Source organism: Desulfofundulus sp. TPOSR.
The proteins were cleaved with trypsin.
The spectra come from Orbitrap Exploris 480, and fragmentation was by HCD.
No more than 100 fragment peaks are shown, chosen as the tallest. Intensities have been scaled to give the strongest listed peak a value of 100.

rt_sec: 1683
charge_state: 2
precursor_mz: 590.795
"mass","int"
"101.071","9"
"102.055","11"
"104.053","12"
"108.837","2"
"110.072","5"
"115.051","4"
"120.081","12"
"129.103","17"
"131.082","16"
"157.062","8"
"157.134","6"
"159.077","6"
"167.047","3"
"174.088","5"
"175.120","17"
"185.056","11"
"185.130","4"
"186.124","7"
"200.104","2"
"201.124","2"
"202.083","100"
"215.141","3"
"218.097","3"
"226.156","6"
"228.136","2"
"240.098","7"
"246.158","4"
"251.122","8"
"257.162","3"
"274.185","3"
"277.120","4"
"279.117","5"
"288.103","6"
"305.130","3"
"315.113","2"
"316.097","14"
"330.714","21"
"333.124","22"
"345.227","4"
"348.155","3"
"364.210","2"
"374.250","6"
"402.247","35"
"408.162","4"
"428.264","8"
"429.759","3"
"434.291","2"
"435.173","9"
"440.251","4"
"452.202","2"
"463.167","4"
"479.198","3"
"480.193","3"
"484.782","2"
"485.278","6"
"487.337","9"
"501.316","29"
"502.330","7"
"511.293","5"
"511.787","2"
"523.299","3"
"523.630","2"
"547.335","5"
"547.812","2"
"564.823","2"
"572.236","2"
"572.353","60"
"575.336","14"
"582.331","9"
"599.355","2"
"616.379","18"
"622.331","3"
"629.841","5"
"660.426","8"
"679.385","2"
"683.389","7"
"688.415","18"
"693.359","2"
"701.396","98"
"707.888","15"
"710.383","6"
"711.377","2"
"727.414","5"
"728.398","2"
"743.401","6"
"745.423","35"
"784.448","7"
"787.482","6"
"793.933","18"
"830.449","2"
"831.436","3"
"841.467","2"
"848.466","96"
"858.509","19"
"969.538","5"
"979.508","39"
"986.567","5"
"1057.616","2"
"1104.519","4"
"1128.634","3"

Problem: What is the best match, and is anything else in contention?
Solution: {"SNMFEAVGAVR": "99%"}

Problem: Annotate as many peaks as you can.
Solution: b2 202.083, y7 701.396, y8 848.466, y6 572.353, y9 979.508, y4 402.247, y5 501.316, b3 333.124, y1 175.120, b3-NH3 316.097, immonium F 120.081, immonium M 104.053, immonium E 102.055, b2-NH3 185.056, internal-MF-CO 251.122, y7-H2O 683.389, a2 174.088, internal-MF 279.117, b4-NH3 463.167, internal-FE 277.120, internal-MFE 408.162, y3 345.227, a3 305.130, y2 274.185, b4 480.193, internal-FEA 348.155, internal-MFEA 479.198, y2-NH3 257.162, y8-NH3 831.436, y8-H2O 830.449, b3-H2O 315.113, internal-AVG 228.136

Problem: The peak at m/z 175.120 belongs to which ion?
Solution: Assignment for m/z 175.120: y1, i.e. the last residue (R), charge 1+.

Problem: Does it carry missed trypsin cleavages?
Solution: There are none.